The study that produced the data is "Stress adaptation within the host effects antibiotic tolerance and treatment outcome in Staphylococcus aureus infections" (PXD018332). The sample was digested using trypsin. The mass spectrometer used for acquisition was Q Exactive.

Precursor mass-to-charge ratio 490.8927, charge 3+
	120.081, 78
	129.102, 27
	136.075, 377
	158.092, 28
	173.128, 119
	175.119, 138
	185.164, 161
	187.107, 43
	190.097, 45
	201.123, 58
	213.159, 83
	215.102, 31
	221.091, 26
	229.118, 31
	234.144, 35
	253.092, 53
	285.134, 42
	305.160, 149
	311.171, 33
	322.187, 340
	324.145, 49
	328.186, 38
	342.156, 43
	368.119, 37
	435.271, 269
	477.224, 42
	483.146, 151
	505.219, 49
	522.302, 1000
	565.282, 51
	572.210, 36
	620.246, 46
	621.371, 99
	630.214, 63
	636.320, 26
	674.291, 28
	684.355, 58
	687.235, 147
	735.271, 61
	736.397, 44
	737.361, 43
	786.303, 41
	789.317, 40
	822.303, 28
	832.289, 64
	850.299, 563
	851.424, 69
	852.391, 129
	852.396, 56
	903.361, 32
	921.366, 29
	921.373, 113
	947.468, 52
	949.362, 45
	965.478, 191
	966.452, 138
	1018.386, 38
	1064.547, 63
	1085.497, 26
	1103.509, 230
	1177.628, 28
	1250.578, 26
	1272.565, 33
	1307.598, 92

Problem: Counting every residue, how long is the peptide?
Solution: The peptide is 12 residues long.

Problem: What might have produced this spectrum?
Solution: YGFHDDDVSIFR
Conf.: high

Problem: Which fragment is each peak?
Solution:
175.119	y1
322.187	y2
435.271	y3
522.302	y4
621.371	y5
736.397	y6
851.424	y7
966.452	y8
1103.509	y9
1250.578	y10
1307.598	y11
221.091	b2
505.219	b4
620.246	b5
735.271	b6
850.299	b7
949.362	b8
158.092	y1-NH3
305.160	y2-NH3
1085.497	y9-H2O
832.289	b7-H2O
1018.386	b9-H2O
477.224	a4
822.303	a7
921.373	a8
173.128	internal SI-CO
187.107	internal VS
201.123	internal SI
215.102	internal DV
253.092	internal HD
285.134	internal FH
342.156	internal GFH
368.119	internal HDD
483.146	internal HDDD
120.081	imm F
136.075	imm Y

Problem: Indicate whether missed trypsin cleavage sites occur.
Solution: No, none.